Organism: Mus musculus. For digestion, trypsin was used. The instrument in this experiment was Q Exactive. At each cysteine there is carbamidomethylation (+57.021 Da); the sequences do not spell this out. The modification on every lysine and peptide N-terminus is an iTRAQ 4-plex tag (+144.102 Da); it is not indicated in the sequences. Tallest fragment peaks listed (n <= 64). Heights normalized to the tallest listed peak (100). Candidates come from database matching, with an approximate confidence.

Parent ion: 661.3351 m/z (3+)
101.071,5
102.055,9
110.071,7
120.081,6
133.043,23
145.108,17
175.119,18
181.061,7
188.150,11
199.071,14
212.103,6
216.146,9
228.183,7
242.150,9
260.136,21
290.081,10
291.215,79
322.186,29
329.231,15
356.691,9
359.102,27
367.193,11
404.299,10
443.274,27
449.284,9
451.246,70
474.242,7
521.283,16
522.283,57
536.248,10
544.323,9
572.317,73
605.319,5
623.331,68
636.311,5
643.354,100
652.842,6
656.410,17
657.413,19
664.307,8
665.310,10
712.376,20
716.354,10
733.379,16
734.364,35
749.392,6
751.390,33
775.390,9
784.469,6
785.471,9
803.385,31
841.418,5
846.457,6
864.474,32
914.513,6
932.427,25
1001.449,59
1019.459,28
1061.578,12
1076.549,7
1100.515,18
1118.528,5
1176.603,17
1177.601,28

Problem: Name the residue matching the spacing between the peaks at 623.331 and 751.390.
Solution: The spacing of 128.059 matches glutamine (Q), whose residue mass is 128.059.

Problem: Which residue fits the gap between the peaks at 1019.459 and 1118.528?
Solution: Peak-to-peak difference 99.069; matches valine (V), residue mass 99.068.

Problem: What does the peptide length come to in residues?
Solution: 15 amino acid residues.

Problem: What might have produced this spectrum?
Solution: ALNEACESVIQTACK - firm

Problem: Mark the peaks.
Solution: 643.354 [b_5]; 291.215 [y_1]; 572.317 [b_4]; 451.246 [y_2]; 623.331 [y_4]; 1001.449 [b_8-H2O]; 522.283 [y_3]; 734.364 [y_5-NH3]; 751.390 [y_5]; 864.474 [y_6]; 803.385 [b_6]; 1019.459 [b_8]; 443.274 [b_3]; 932.427 [b_7]; 133.043 [imm C(cam)]; 1100.515 [b_9-H2O]; 145.108 [whole tag]; 733.379 [y_5-H2O]; 329.231 [b_2]; 367.193 [y_5-H2O²⁺]; 188.150 [a_1]; 290.081 [internal-CE]; 242.150 [internal-IQ]; 775.390 [a_6]; 216.146 [b_1]; 544.323 [a_4]; 102.055 [imm E]; 846.457 [y_6-H2O]; 1118.528 [b_9]; 605.319 [y_4-H2O]; 101.071 [imm Q]

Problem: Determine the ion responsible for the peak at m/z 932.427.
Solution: m/z 932.427 is identified as b_7, representing the first 7 residues (ALNEACE), charge 1+.